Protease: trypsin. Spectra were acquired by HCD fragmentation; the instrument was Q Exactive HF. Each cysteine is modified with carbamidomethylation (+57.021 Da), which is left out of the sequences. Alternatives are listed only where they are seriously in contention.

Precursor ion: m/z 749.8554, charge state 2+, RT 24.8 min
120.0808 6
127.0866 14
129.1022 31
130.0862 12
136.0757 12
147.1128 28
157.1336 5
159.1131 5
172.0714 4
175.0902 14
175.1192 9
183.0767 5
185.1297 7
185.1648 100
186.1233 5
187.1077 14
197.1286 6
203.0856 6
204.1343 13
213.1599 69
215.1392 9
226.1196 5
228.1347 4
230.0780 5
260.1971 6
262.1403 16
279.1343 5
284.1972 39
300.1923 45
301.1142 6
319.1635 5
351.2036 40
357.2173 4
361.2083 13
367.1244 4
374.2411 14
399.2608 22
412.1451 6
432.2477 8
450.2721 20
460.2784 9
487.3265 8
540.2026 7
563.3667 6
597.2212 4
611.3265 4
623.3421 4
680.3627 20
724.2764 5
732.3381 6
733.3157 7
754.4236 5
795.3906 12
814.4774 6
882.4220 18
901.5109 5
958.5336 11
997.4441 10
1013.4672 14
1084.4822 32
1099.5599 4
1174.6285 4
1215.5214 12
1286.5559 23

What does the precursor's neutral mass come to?
1497.696 Da, calculated as (m/z − 1.00728) × 2.

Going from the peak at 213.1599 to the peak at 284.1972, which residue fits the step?
The separation is 71.0373, consistent with alanine (A) at residue mass 71.0371.

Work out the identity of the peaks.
{"147.11": "y1 +K", "262.14": "y2 +D", "361.21": "y3 +V", "460.28": "y4 +V", "623.34": "y5 +Y", "680.36": "y6 +G", "795.39": "y7 +N[+0.9840]", "882.42": "y8 +S", "997.44": "y9 +D", "1084.48": "y10 +S", "1215.52": "y11 +M", "1286.56": "y12 +A", "213.16": "b2 +VI", "284.20": "b3 +A", "129.10": "y1-H2O", "130.09": "y1-NH3", "185.16": "a2", "157.13": "internal IA-CO", "175.09": "internal AM-CO", "185.13": "internal IA", "203.09": "internal AM", "136.08": "immonium Y"}

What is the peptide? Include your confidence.
VIAMSDSN[+0.9840]GYVVDK
Probability correct: 99%

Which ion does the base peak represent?
m/z 185.1648 represents a2, namely the first 2 residues (VI), charge 1+, minus CO.

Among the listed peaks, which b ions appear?
b2 and b3.

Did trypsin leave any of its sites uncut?
No missed sites.